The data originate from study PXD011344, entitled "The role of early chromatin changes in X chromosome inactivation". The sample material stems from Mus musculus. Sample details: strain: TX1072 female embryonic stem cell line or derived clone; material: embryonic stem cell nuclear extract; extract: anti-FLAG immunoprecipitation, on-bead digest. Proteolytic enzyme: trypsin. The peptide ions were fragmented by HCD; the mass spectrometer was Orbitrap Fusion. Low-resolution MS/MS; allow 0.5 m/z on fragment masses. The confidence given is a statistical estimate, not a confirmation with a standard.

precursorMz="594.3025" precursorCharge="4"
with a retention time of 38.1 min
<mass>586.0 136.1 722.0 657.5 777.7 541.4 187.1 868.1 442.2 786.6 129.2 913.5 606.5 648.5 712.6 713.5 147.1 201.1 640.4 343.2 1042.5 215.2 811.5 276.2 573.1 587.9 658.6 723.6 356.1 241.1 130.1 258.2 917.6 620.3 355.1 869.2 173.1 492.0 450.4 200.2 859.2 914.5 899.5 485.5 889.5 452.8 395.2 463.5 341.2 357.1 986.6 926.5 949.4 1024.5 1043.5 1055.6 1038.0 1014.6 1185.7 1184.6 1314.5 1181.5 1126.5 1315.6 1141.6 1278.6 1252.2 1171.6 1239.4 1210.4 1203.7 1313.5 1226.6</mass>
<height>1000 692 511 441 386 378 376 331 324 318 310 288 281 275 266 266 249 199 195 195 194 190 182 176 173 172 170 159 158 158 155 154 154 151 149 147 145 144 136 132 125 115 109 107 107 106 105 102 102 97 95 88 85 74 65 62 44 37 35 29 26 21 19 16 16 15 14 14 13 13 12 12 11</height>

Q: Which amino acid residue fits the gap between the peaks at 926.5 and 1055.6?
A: A difference of 129.1 is observed; it matches glutamate (E), residue mass 129.0.

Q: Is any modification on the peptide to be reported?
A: No, none.

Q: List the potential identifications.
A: TLQVVVYEEEEEDGTLKQHK
ID confidence: 0.99

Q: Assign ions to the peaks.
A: 147.1 -> y1 +K; 811.5 -> y7; 926.5 -> y8 +D; 1055.6 -> y9 +E; 1184.6 -> y10 +E; 657.5 -> y11²⁺ +E; 722.0 -> y12²⁺ +E; 786.6 -> y13²⁺ +E; 868.1 -> y14²⁺ +Y; 917.6 -> y15²⁺ +V; 215.2 -> b2 +TL; 343.2 -> b3 +Q; 442.2 -> b4 +V; 541.4 -> b5 +V; 640.4 -> b6 +V; 129.2 -> y1-H2O; 395.2 -> y3-NH3; 648.5 -> y11-H2O²⁺; 187.1 -> a2; 136.1 -> Y immonium

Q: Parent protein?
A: Sickle tail protein (Skt, A2AQ25), residues 1601 to 1620; the same sequence is also encoded elsewhere (other genes: 1).